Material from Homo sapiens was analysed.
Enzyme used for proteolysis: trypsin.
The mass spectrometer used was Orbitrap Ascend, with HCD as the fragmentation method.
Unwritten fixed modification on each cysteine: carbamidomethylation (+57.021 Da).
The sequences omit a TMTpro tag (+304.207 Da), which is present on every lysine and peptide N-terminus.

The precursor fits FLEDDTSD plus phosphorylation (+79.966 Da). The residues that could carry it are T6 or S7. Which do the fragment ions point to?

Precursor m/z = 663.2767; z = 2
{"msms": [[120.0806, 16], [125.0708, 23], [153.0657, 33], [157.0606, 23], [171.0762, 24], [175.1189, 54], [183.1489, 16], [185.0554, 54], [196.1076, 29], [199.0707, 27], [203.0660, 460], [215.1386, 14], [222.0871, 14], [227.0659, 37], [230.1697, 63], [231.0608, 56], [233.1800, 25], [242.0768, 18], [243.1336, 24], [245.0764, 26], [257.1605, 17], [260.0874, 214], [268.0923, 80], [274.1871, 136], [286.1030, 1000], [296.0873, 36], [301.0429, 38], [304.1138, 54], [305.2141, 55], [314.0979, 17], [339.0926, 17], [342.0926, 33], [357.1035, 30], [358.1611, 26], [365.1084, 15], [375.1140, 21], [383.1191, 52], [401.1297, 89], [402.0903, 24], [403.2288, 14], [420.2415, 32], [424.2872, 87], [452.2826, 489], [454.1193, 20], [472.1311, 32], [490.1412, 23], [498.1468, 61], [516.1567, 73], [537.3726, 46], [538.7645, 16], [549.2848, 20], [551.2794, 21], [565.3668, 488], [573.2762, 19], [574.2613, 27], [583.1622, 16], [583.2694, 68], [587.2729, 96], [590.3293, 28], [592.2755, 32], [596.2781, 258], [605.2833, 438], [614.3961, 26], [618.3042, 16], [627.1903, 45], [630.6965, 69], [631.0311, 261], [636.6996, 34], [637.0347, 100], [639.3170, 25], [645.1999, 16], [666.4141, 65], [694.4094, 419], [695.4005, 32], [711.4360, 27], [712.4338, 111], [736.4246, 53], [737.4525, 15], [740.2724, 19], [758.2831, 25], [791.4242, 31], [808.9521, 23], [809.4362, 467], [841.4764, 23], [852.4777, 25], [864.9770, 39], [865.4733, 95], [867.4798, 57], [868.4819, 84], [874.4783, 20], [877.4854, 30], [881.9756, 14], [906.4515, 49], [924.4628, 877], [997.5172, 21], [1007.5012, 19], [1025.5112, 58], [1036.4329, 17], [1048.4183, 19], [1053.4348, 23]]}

The modification must be on S7, not on T6, to fit y2 at 301.0429 and b6 at 1025.5112. The modified site is S7, giving FLEDDTS[+79.9663]D.

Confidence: 99%
Fragment annotation:
mz,ion
120.0806,imm(F)
203.0660,y2-H3PO4
215.1386,int(LE-CO)
227.0659,int(ED-H2O)
231.0608,int(DD)
243.1336,int(LE)
245.0764,int(ED)
301.0429,y2
304.1138,y3-H3PO4
305.2141,tag ion
358.1611,int(LED)
402.0903,y3
424.2872,a1
452.2826,b1
537.3726,a2
565.3668,b2
666.4141,a3
694.4094,b3
791.4242,b4-H2O
809.4362,b4
906.4515,b5-H2O
924.4628,b5
997.5172,a6
1007.5012,b6-H2O
1025.5112,b6